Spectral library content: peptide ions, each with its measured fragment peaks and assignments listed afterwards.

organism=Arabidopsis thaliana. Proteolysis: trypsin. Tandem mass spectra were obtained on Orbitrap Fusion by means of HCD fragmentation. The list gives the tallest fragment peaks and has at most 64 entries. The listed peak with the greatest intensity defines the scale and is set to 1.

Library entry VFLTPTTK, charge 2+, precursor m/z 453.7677
mz[84.081] = 0.020 = imm K-NH3
mz[86.096] = 0.129 = imm L/I
mz[120.081] = 1.000 = imm F
mz[120.089] = 0.015
mz[129.102] = 0.044 = y1-H2O
mz[130.086] = 0.025 = y1-NH3
mz[136.075] = 0.064
mz[147.113] = 0.037 = y1
mz[169.096] = 0.019
mz[171.113] = 0.051 = int TP-CO
mz[175.120] = 0.022
mz[181.097] = 0.051 = int TP-H2O
mz[181.615] = 0.020
mz[181.633] = 0.049
mz[187.144] = 0.028 = int LT-CO
mz[199.108] = 0.063 = int TP
mz[207.113] = 0.033
mz[212.138] = 0.015
mz[215.139] = 0.039 = int LT
mz[219.149] = 0.871 = a2
mz[219.174] = 0.026
mz[230.149] = 0.053 = y2-H2O
mz[233.165] = 0.109 = int FL-CO
mz[238.119] = 0.019
mz[247.144] = 0.276 = b2
mz[248.160] = 0.187 = y2
mz[248.187] = 0.018
mz[256.127] = 0.019
mz[261.159] = 0.062 = int FL
mz[264.135] = 0.021
mz[265.153] = 0.022 = y5-H2O(2+)
mz[282.145] = 0.116 = int TPT-H2O
mz[300.156] = 0.056 = int TPT
mz[318.166] = 0.028
mz[331.196] = 0.033 = y3-H2O
mz[341.180] = 0.016
mz[349.208] = 0.073 = y3
mz[359.192] = 0.062
mz[360.228] = 0.015 = b3
mz[362.210] = 0.026 = int FLT
mz[383.193] = 0.029
mz[395.227] = 0.040 = y7-H2O(2+)
mz[401.206] = 0.020 = int TPTT
mz[402.234] = 0.019
mz[410.238] = 0.039
mz[428.250] = 0.156 = y4-H2O
mz[446.187] = 0.021
mz[446.261] = 0.938 = y4
mz[446.332] = 0.020
mz[478.269] = 0.016
mz[486.310] = 0.031
mz[496.278] = 0.029
mz[503.280] = 0.038
mz[529.299] = 0.078 = y5-H2O
mz[547.308] = 0.325 = y5
mz[557.293] = 0.044
mz[624.374] = 0.020
mz[642.381] = 0.155 = y6-H2O
mz[646.349] = 0.052
mz[660.392] = 0.492 = y6
mz[775.407] = 0.015
mz[789.446] = 0.043 = y7-H2O
mz[793.423] = 0.017
mz[807.459] = 0.224 = y7
ID confidence: 0.99

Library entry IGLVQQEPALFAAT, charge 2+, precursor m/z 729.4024
mz[110.071] = 0.110
mz[120.065] = 0.134 = y1
mz[120.080] = 1.000 = imm F
mz[124.803] = 0.066
mz[129.102] = 0.088
mz[136.075] = 0.143
mz[148.687] = 0.097
mz[159.092] = 0.115
mz[162.668] = 0.071
mz[169.099] = 0.100 = int PA
mz[171.114] = 0.094 = b2
mz[171.149] = 0.213
mz[173.091] = 0.322 = y2-H2O
mz[181.621] = 0.556
mz[181.641] = 0.252
mz[191.102] = 0.176 = y2
mz[199.145] = 0.129
mz[201.124] = 0.098
mz[204.134] = 0.105
mz[219.113] = 0.198 = int FA
mz[222.357] = 0.091
mz[229.119] = 0.100
mz[244.130] = 0.152 = y3-H2O
mz[245.130] = 0.118
mz[254.349] = 0.085
mz[284.197] = 0.257 = b3
mz[302.153] = 0.247
mz[314.172] = 0.253
mz[333.193] = 0.283
mz[357.134] = 0.102
mz[383.268] = 0.097 = b4
mz[399.220] = 0.102
mz[430.225] = 0.190
mz[468.761] = 0.205
mz[487.776] = 0.103
mz[522.770] = 0.138
mz[629.337] = 0.110
mz[655.337] = 0.126
mz[768.425] = 0.352 = b7
mz[788.957] = 0.118
mz[818.456] = 0.183
mz[936.515] = 0.709 = b9
mz[1031.531] = 0.145
mz[1044.540] = 0.329
mz[1049.599] = 0.760 = b10
mz[1196.709] = 0.111
ID confidence: 0.99

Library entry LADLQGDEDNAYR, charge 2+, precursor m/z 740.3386
mz[101.070] = 0.036 = imm Q
mz[129.102] = 0.050
mz[130.086] = 0.033
mz[147.112] = 0.078
mz[157.133] = 0.171 = a2
mz[175.118] = 0.097 = y1
mz[181.619] = 0.090
mz[181.640] = 0.055
mz[185.127] = 0.191 = b2
mz[199.106] = 0.053
mz[201.122] = 0.240 = int DL-CO
mz[225.122] = 0.034
mz[227.101] = 0.089
mz[228.170] = 0.032
mz[229.117] = 0.066 = int DL
mz[242.149] = 0.112 = int LQ
mz[258.144] = 0.034
mz[300.154] = 0.859 = b3
mz[304.095] = 0.041
mz[338.181] = 0.096 = y2
mz[357.175] = 0.041 = int DLQ
mz[360.118] = 0.039
mz[373.207] = 0.399
mz[385.244] = 0.149 = a4
mz[409.216] = 0.047 = y3
mz[413.242] = 0.059 = b4
mz[417.142] = 0.049
mz[428.210] = 0.045 = int ADLQ
mz[430.261] = 0.037
mz[469.218] = 0.036
mz[472.273] = 0.038
mz[488.177] = 0.039
mz[523.262] = 0.150 = y4
mz[525.214] = 0.032 = y9-H2O(2+)
mz[525.717] = 0.066 = y9-NH3(2+)
mz[534.716] = 0.034
mz[596.255] = 0.032
mz[618.798] = 0.041
mz[622.267] = 0.037
mz[626.260] = 0.042
mz[638.284] = 0.076 = y5
mz[709.821] = 0.044
mz[731.840] = 0.053
mz[767.327] = 0.189 = y6
mz[835.418] = 0.049
mz[882.355] = 0.112 = y7
mz[922.364] = 0.049 = y8-NH3
mz[939.378] = 0.627 = y8
mz[940.380] = 1.000 = b9-NH3
mz[993.492] = 0.119
mz[1008.444] = 0.081
mz[1049.427] = 0.044 = y9-H2O
mz[1050.414] = 0.252 = y9-NH3
mz[1051.412] = 0.331 = y9-NH3+i
mz[1067.435] = 0.200 = y9
mz[1068.438] = 0.442
mz[1080.499] = 0.037
mz[1107.508] = 0.046
mz[1108.512] = 0.111
mz[1180.507] = 0.049 = y10
mz[1181.518] = 0.129
mz[1296.542] = 0.236
mz[1349.554] = 0.034 = y12-NH3
mz[1367.592] = 0.050
ID confidence: 0.99

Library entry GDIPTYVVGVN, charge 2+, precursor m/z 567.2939
mz[86.096] = 0.658 = imm L/I
mz[87.055] = 0.112 = imm N
mz[116.034] = 0.021 = y1-NH3
mz[127.050] = 0.026
mz[129.102] = 0.078 = int VG-CO
mz[133.061] = 1.000 = y1
mz[133.069] = 0.021
mz[136.076] = 0.043 = imm Y
mz[157.097] = 0.062 = int VG
mz[171.113] = 0.031 = int PT-CO
mz[171.149] = 0.023 = int VV-CO
mz[173.056] = 0.043 = b2
mz[181.097] = 0.081 = int PT-H2O
mz[199.108] = 0.091 = int PT
mz[199.144] = 0.032 = int VV
mz[211.144] = 0.021 = int IP
mz[215.103] = 0.021 = y2-NH3
mz[216.134] = 0.028
mz[232.129] = 0.082 = y2
mz[235.144] = 0.026 = int YV-CO
mz[256.165] = 0.124 = int VVG
mz[263.139] = 0.037 = int YV
mz[265.118] = 0.022 = int TY
mz[272.124] = 0.026 = y3-NH3
mz[286.140] = 0.042 = b3
mz[289.151] = 0.065 = y3
mz[327.239] = 0.054
mz[344.160] = 0.112 = int PTY-H2O
mz[355.234] = 0.045 = int VVGV
mz[362.171] = 0.183 = int PTY
mz[364.187] = 0.021 = int TYV
mz[371.195] = 0.019 = y4-NH3
mz[388.219] = 0.091 = y4
mz[419.229] = 0.024 = int YVVG
mz[433.245] = 0.100
mz[443.230] = 0.024
mz[461.239] = 0.237 = int PTYV
mz[487.288] = 0.032 = y5
mz[500.250] = 0.019
mz[518.266] = 0.028
mz[519.269] = 0.030
mz[532.312] = 0.025
mz[533.315] = 0.029
mz[534.220] = 0.031
mz[542.298] = 0.028
mz[560.307] = 0.087 = int PTYVV
mz[561.310] = 0.099
mz[589.333] = 0.022
mz[590.337] = 0.033
mz[599.319] = 0.037
mz[600.321] = 0.047
mz[617.328] = 0.098 = int PTYVVG
mz[618.331] = 0.134
mz[633.288] = 0.028
mz[634.290] = 0.042
mz[688.401] = 0.026
mz[689.404] = 0.043
mz[716.395] = 0.030
mz[717.399] = 0.064
mz[733.358] = 0.027
mz[747.372] = 0.020
mz[790.378] = 0.032
mz[849.451] = 0.043
mz[903.456] = 0.019
ID confidence: 0.99